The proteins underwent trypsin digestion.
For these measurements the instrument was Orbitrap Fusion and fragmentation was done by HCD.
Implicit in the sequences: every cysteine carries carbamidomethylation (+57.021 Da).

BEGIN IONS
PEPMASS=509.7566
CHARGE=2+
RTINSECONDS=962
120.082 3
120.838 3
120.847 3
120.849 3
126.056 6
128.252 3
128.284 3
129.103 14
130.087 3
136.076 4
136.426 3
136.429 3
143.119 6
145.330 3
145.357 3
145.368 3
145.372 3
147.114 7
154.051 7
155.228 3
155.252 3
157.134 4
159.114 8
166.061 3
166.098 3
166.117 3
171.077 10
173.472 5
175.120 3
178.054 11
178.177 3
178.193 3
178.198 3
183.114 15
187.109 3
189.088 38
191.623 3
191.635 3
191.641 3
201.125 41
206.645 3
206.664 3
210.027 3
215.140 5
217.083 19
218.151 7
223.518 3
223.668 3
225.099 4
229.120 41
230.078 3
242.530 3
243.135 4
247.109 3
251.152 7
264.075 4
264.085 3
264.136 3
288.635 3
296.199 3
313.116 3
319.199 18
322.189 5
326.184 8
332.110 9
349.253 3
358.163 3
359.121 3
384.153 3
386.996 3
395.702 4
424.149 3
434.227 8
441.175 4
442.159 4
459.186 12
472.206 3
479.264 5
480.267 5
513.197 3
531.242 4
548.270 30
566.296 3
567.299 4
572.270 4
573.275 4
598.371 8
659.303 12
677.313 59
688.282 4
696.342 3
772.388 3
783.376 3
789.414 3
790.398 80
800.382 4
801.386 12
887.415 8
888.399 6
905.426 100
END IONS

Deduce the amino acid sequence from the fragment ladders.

The neutral mass calculated from the precursor m/z 509.7566 and charge 2+ is 1017.499 Da.

y ions read from the C-terminal end; the starting point is water plus a proton (19.018):
y1 147.114: +128.096 = K
y2 218.151: +71.037 = A
y3 319.199: +101.048 = T
y4 434.227: +115.028 = D
y5 548.270: +114.043 = N
y6 677.313: +129.043 = E
y7 790.398: +113.085 = L/I
y8 905.426: +115.028 = D
Spacing between the final y ion and MH+: 113.08 = L/I

Result: IDIENDTAK, 1017.498 Da (calculated). The steps do not tell L from I, so the letters chosen there are not shown by the ladders.

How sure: 0.99
Ion assignments: 129.103: y1-H2O, 130.087: y1-NH3, 147.114: y1, 201.125: a2, 215.140: internal IE-CO, 218.151: y2, 229.120: b2, 230.078: internal ND, 243.135: internal IE, 319.199: y3, 358.163: internal DIE, 359.121: internal END, 395.702: y7^2, 434.227: y4, 472.206: internal DIEN, 531.242: y5-NH3, 548.270: y5, 659.303: y6-H2O, 677.313: y6, 772.388: y7-H2O, 790.398: y7, 887.415: y8-H2O, 888.399: y8-NH3, 905.426: y8
Further peaks fit a co-eluting peptide: SEDIIHSES, 2+, precursor 508.73. Ions: 217.083: b2, 332.110: b3, 459.186: y4, 572.270: y5, 800.382: y7